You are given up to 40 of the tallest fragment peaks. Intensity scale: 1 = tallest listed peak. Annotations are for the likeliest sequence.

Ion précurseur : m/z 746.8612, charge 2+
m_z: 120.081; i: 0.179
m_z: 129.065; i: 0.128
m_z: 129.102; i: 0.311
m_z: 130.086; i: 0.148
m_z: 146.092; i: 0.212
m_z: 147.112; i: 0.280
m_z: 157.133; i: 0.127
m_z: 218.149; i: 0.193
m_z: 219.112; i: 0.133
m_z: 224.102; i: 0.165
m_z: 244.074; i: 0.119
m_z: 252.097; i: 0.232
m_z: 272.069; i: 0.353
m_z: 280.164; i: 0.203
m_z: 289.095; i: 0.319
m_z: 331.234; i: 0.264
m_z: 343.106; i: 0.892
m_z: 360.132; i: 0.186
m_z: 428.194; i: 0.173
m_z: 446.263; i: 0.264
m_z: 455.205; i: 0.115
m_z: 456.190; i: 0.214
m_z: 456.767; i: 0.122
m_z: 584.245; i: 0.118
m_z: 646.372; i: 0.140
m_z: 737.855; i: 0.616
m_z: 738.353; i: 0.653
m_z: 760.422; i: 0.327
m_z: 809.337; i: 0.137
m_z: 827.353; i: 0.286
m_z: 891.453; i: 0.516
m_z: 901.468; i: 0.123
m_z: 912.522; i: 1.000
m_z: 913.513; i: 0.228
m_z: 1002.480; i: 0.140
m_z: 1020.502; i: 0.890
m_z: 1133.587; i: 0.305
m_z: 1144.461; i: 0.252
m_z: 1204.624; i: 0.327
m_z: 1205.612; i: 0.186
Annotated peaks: [(129.102, "y1-H2O+"), (130.086, "y1-NH3+"), (147.112, "y1+"), (218.149, "y2+"), (272.069, "b2-NH3+"), (289.095, "b2+"), (331.234, "y3+"), (343.106, "b3-NH3+"), (360.132, "b3+"), (446.263, "y4+"), (455.205, "b4-H2O+"), (456.190, "b4-NH3+"), (584.245, "b5-H2O+"), (646.372, "y6+"), (737.855, "p-H2O++"), (738.353, "p-NH3++"), (760.422, "y7+"), (891.453, "y8+"), (1002.480, "y9-H2O+"), (1020.502, "y9+"), (1133.587, "y10+"), (1144.461, "b10-H2O+"), (1204.624, "y11+")]
Candidates, best first:
#1 QC[+57.0215]AIEMNSLDLAK, 99%
Mods: carbamidomethylation on C2 | Precursor mass error: +1.1 ppm | Bond coverage: 10 of 12 | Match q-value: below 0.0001 | Order taken from the database: Q1-C2, S8-L9

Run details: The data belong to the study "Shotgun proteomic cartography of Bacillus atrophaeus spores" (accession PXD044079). Taxonomy: Bacillus atrophaeus ATCC 9372. Shotgun proteomics was used to catalogue the proteome of Bacillus atrophaeus spores, a biological indicator used to test decontamination procedures. Four spore protein samples were analysed. Sample conditions: strain: ATCC 9372; material: spores; extract: SDS-PAGE single band, trypsin digest. The proteins underwent trypsin digestion. Measurements were performed with Q Exactive HF as the instrument.